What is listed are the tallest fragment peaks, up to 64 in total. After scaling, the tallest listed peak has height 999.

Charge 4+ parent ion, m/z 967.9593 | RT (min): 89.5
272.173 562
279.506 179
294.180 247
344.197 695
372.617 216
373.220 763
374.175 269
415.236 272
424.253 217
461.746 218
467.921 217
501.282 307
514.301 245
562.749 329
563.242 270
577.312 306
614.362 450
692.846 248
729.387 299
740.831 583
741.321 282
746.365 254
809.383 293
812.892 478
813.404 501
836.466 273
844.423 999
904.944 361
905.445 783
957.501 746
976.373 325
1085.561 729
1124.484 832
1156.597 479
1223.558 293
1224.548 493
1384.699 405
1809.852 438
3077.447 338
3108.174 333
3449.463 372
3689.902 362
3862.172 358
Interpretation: EHQLEATEDAVQEVLNESFDAEDLAQLDDLQTPR
Assignment confidence: fairly high, 90%
Mods: none | Formula: C163H254N44O65 | Backbone bonds with an ion: 14 of 33
Annotated peaks: y(2) 272.173; y(3) 373.220; y(4) 501.282; b(10)++ 562.749; y(5) 614.362; y(12)++ 692.846; y(6) 729.387; b(13)++ 740.831; b(7) 809.383; y(7) 844.423; y(8) 957.501; y(9) 1085.561; b(10) 1124.484; y(10) 1156.597; b(11) 1223.558; y(12) 1384.699

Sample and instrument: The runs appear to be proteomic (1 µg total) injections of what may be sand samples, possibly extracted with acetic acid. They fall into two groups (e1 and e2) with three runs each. Protein digestion was performed with trypsin. Acquired with HCD fragmentation.